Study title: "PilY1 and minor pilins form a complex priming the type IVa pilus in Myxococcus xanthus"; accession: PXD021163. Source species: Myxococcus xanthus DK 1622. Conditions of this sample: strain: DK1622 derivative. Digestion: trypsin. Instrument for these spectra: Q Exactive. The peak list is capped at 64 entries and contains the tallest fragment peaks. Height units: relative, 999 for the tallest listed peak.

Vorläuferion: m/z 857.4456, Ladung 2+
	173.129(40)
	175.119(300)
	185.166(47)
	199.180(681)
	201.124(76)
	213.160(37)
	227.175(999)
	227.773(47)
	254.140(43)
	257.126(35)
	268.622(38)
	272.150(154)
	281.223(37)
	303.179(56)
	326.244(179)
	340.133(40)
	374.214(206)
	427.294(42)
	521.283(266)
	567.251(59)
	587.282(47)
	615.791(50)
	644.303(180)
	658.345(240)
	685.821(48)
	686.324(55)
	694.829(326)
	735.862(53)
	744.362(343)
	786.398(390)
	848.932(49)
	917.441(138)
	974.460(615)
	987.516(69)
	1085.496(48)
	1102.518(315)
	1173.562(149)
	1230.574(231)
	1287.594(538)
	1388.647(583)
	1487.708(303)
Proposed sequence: IIVTGGAQGMGAHFAQR (very high)
Formula: C74H120N24O21S; Calculated monoisotopic mass: 1712.8781 Da; Precursor mass error: -0.8 ppm; Share of listed intensity explained: 93%; Backbone bonds with an ion: 14 of 16; Source protein: Oxidoreductase, short chain dehydrogenase/reductase family (MXAN_0211, Q1DFT0); Position in protein: 8-24; Neutral mass: 1712.877 Da; Order taken from the database: G11-A12
Peak identities: 175.119 is y1 | 303.179 is y2 | 374.214 is y3 | 521.283 is y4 | 658.345 is y5 | 786.398 is y7 | 917.441 is y8 | 974.460 is y9 | 1102.518 is y10 | 1173.562 is y11 | 587.282 is y11^2 | 1230.574 is y12 | 615.791 is y12^2 | 1287.594 is y13 | 644.303 is y13^2 | 1388.647 is y14 | 694.829 is y14^2 | 1487.708 is y15 | 744.362 is y15^2 | 227.175 is b2 | 326.244 is b3 | 427.294 is b4 | 1085.496 is y10-17 | 685.821 is y14-18^2 | 199.180 is a2 | 848.932 is parent-17^2 | 173.129 is internal VT-28 | 185.166 is internal IV-28 | 201.124 is internal VT | 213.160 is internal IV | 257.126 is internal GAQ | 686.324 is y14-18^2 13C